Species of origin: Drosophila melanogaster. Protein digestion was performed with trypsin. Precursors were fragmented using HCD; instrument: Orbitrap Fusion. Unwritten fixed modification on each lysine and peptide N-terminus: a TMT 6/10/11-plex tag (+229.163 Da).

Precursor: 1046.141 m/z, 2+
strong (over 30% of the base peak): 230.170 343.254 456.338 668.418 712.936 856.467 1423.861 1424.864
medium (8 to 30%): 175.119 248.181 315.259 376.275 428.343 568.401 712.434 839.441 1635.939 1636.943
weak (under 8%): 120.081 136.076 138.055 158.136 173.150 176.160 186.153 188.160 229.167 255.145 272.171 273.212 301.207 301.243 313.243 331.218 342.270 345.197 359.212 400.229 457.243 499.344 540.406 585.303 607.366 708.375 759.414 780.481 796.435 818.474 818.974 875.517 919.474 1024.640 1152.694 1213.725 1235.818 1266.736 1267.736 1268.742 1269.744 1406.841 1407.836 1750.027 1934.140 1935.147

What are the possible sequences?
LLPDPLKPPYVQPR
Estimated confidence: 99%

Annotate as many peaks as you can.
230.17 [tag ion], 1424.86 [y10 isotope], 343.25 [b1], 1423.86 [y10], 668.42 [b4], 456.34 [b2], 856.47 [y7], 315.26 [a1], 712.43 [y10++], 568.40 [int. PLK], 428.34 [a2], 839.44 [y7-NH3], 1635.94 [y12], 175.12 [y1], 585.30 [int. PPYVQ], 272.17 [y2], 780.48 [int. PDPLK], 818.97 [y12++ isotope], 1407.84 [y10-NH3 isotope], 255.15 [y2-NH3], 400.23 [y3], 136.08 [immonium Y], 1235.82 [b7], 607.37 [y8++], 457.24 [int. PPYV], 1406.84 [y10-NH3], 759.41 [y6], 1213.73 [y8], 818.47 [y12++]

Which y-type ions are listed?
y1, y2, y3, y6, y7, y8, y10 and y12.